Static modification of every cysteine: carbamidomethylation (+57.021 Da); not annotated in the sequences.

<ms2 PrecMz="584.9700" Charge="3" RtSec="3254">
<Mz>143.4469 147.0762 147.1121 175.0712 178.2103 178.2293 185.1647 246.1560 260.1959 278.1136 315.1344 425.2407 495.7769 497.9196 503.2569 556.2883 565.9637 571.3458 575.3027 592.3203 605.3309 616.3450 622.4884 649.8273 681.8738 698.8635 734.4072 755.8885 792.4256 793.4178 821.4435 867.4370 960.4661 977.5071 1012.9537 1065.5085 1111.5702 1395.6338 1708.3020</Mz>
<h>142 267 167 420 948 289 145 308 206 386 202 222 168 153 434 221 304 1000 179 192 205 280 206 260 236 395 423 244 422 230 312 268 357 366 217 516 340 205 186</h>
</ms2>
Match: K[+114.0429]NVWMINHLQEAR
Certainty: confident
Modifications: a diglycine remnant of ubiquitin on K1 | Theoretical neutral mass: 1751.8890 Da | Mass error: -0.4 ppm | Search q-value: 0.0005 | Organism: Homo sapiens | Residues the ladder does not order: V3-W4, M5-I6, N7-H8, Q10-E11, A12-R13
Peak assignments: 246.1560 is y2 | 503.2569 is y4 | 556.2883 is y9²⁺ | 616.3450 is y5 | 698.8635 is y11²⁺ | 755.8885 is y12²⁺ | 867.4370 is y7 | 1111.5702 is y9

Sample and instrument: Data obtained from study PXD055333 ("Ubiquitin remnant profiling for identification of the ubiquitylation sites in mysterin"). The sample is from Homo sapiens. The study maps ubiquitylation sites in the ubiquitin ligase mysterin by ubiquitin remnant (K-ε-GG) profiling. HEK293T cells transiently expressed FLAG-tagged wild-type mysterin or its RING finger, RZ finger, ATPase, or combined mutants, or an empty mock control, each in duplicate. The sample: strain: HEK293T; material: cells; genotype: mysterin RING finger and ATPase mutant (H4014N/K2426A/K2775A) overexpression; extract: K-ε-GG ubiquitin remnant peptide enrichment. Digested with trypsin. Instrument used: Orbitrap Fusion Lumos. Fragmentation used: HCD.